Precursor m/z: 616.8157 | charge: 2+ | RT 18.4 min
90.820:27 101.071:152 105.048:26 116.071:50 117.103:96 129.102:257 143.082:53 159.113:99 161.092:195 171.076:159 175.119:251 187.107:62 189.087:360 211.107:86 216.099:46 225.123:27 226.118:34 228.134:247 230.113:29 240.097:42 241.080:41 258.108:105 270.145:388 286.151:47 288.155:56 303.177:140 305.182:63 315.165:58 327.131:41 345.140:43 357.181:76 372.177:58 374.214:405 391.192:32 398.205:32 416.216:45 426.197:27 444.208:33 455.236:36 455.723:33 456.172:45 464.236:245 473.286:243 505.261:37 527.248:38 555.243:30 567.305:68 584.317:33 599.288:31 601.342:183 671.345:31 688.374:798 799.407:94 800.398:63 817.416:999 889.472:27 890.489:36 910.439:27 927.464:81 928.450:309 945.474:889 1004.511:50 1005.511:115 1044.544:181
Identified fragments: 175.119: y1, 303.177: y2, 374.214: y3, 473.286: y4, 601.342: y5, 688.374: y6, 817.416: y7, 945.474: y8, 1044.544: y9, 189.087: b2, 288.155: b3, 416.216: b4, 286.151: y2-NH3, 584.317: y5-NH3, 671.345: y6-NH3, 799.407: y7-H2O, 927.464: y8-H2O, 928.450: y8-NH3, 464.236: y8-H2O++, 171.076: b2-H2O, 270.145: b3-H2O, 398.205: b4-H2O, 527.248: b5-H2O, 161.092: a2, 159.113: internal-SV-CO, 187.107: internal-SV, 216.099: internal-SQ, 228.134: internal-VQ, 230.113: internal-QE-CO, 240.097: internal-QE-H2O, 258.108: internal-QE, 315.165: internal-SVQ, 327.131: internal-QES-H2O, 345.140: internal-QES, 444.208: internal-SVQE, 101.071: Imm-Q
Top hit: TSVQESQVAQR [99%]
Elemental formula: C49H85N17O20
Explained intensity: 82%
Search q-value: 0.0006
From protein: Apolipoprotein C-III (APOC3, A0A452S109)
Precursor neutral mass: 1231.617 Da
Peptide ends: one end was not made by the enzyme
Order not shown by the fragments: T1-S2

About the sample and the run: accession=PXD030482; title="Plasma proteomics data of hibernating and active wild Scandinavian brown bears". Sample species: Ursus arctos arctos. Conditions of this sample: material: blood plasma (EDTA); extract: 50K MWCO filter permeate. Cleavage enzyme: trypsin. Acquisition details: instrument Q Exactive HF, fragmentation HCD.